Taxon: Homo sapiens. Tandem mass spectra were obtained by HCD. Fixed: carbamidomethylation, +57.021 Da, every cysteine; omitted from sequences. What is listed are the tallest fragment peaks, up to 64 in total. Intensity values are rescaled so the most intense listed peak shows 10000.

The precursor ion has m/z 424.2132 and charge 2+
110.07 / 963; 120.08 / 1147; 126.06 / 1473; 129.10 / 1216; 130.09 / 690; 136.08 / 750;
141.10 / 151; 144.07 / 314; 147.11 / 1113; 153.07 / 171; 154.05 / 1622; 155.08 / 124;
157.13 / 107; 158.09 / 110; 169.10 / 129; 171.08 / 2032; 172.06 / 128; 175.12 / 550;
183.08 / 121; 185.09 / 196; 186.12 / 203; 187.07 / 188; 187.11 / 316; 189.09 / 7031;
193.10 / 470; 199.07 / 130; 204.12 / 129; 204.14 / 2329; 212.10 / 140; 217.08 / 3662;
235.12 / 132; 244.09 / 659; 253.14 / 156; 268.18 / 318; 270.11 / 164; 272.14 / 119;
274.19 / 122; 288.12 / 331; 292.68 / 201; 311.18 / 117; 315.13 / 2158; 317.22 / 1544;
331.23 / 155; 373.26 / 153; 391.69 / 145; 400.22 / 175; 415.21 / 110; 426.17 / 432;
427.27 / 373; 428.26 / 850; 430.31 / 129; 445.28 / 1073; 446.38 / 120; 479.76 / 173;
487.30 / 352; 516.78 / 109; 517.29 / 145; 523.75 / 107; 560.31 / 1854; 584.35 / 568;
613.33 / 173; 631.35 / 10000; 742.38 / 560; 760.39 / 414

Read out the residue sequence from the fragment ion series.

The precursor's neutral mass is 846.412 Da, given m/z 424.2132 and charge 2+.

Here is the y series, read from the C-terminus and starting from water plus a proton (19.018):
y1 147.11: +128.09 = K
y2 204.14: +57.03 = G
y3 317.22: +113.08 = L/I
y4 445.28: +128.06 = Q
y5 560.31: +115.03 = D
y6 631.35: +71.04 = A
y7 760.39: +129.04 = E
From the final y ion to the whole peptide (MH+): 87.03 = S

Series: b; read from: N-terminus; start: a proton (1.007):
b2 217.08: +216.07 = a gap, perhaps D + T, or E + S
b3 288.12: +71.04 = A

Peptide matched to the spectrum: SEADQLGK, computed mass 846.408 Da. The mass differences alone cannot distinguish L from I.

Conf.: confident
Labelled peaks: y6 = 631.35, a2 = 189.09, b2 = 217.08, y2 = 204.14, int ADQ = 315.13, y5 = 560.31, y3 = 317.22, y1-H2O = 129.10, y1 = 147.11, y4 = 445.28, y1-NH3 = 130.09, int DQ = 244.09, y7-H2O = 742.38, y7 = 760.39, y4-H2O = 427.27, b3 = 288.12, y2-NH3 = 187.11, y2-H2O = 186.12, int AD = 187.07, y6-H2O = 613.33, b3-H2O = 270.11, b2-H2O = 199.07, y5-NH3 2+ = 272.14, precursor-H2O 2+ = 415.21